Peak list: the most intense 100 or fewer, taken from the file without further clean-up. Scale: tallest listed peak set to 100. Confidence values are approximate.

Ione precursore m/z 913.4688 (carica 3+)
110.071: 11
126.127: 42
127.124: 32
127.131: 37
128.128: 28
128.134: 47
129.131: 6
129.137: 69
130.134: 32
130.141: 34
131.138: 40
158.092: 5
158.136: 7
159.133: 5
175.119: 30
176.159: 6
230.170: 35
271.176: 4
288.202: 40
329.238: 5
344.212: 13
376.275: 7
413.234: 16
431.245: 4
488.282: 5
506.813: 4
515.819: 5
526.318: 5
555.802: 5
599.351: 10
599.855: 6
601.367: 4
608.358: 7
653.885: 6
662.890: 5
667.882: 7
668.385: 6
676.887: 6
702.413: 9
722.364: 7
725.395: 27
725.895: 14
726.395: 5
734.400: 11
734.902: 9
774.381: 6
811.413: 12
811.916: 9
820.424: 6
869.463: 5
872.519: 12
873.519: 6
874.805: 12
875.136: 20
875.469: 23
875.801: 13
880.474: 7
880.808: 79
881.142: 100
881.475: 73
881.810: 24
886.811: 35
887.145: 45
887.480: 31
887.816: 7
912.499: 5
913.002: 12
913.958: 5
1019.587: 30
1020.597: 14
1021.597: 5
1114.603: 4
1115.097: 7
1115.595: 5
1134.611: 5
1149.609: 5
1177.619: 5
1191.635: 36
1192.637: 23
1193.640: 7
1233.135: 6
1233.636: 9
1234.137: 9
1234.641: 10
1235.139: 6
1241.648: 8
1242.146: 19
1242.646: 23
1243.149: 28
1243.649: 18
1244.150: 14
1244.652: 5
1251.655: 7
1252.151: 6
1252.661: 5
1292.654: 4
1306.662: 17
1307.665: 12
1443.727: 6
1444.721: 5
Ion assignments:
110.071 imm. H
126.127 tag reporter
127.124 tag reporter
127.131 tag reporter
128.128 tag reporter
128.134 tag reporter
129.131 tag reporter
129.137 tag reporter
130.134 tag reporter
130.141 tag reporter
131.138 tag reporter
158.092 y1-NH3
175.119 y1
230.170 tag ion
271.176 y2-NH3
288.202 y2
344.212 b1
413.234 b2-H3PO4
488.282 y4
506.813 b5-H3PO4++
526.318 b3-H3PO4
555.802 b5++
599.351 b7-H3PO4++
599.855 b7-H3PO4++ 13C
601.367 y5
667.882 b8-H3PO4++
668.385 b8-H3PO4++ 13C
702.413 y6
722.364 y13++
725.395 b9-H3PO4++
725.895 b9-H3PO4++ 13C
726.395 b9-H3PO4++ 13C2
774.381 b9++
811.413 b11-H3PO4++
811.916 b11-H3PO4++ 13C
872.519 y8
873.519 y8 13C
880.808 p-H3PO4+++
881.142 p-H3PO4+++ 13C
881.475 p-H3PO4+++ 13C2
881.810 p-H3PO4+++ 13C3
1019.587 y9
1020.597 y9 13C
1021.597 y9 13C2
1114.603 y18++
1115.097 y18++ 13C
1115.595 y18++ 13C2
1134.611 y10
1191.635 y11
1192.637 y11 13C
1193.640 y11 13C2
1306.662 y12
1307.665 y12 13C
1443.727 y13
1444.721 y13 13C
Proposed peptide: [+229.1629]-NS[+79.9663]LK[+229.1629]EANHDGDFGITLAELR (confidence 0.99)
Mods: a TMT 6/10/11-plex tag on the N-terminus, phosphorylation on S2 and a TMT 6/10/11-plex tag on K4; Monoisotopic mass: 2737.3842 Da; Backbone bonds with an ion: 14 of 19; Protein: Plasma membrane calcium-transporting ATPase 1 (Atp2b1, P11505); Location: 16-35; Order taken from the database: L3-E5, A6-N7, G13-I14, A17-E18

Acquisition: The sample analysed here came from Rattus norvegicus. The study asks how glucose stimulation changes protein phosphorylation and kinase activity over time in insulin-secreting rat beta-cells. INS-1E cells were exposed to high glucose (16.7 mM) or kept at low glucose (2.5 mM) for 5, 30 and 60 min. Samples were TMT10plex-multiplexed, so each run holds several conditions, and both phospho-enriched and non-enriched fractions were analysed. The sample: strain: INS-1E; material: cell lysate; medium: Krebs-Ringer bicarbonate HEPES buffer; extract: TiO2 phosphopeptide-enriched; multiplexed conditions: high glucose 16.7 mM and low glucose 2.5 mM at 5, 30 and 60 min. Proteolysis: trypsin. What were the spectra measured on? LTQ Orbitrap Elite.